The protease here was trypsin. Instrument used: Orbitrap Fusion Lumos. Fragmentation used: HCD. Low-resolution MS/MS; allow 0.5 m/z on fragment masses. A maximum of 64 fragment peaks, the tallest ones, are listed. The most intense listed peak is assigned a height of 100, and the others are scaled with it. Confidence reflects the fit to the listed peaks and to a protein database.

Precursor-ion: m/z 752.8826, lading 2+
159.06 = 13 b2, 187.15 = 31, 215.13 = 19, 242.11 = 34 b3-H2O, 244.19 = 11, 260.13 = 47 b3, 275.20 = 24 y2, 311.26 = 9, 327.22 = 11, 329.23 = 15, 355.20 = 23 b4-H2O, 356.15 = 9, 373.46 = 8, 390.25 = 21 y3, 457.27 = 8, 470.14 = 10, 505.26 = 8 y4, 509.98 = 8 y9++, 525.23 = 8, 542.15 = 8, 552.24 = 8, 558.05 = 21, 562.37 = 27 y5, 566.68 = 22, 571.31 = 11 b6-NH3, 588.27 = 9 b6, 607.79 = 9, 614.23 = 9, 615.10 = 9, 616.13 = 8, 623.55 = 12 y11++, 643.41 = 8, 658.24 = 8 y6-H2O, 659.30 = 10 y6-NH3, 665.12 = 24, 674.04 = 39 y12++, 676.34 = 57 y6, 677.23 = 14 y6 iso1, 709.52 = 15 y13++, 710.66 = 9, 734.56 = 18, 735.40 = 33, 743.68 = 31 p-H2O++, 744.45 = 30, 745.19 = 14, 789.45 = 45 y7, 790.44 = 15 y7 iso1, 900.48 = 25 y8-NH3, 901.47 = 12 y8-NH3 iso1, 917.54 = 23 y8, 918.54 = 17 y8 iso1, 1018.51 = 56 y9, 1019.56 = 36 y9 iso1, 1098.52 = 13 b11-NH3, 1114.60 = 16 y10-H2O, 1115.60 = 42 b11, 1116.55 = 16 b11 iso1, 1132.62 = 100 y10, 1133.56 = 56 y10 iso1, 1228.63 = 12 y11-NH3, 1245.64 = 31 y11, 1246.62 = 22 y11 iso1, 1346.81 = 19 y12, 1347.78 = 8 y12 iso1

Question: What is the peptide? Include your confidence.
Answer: SATLNTQLNGDDKK (prob. 99%)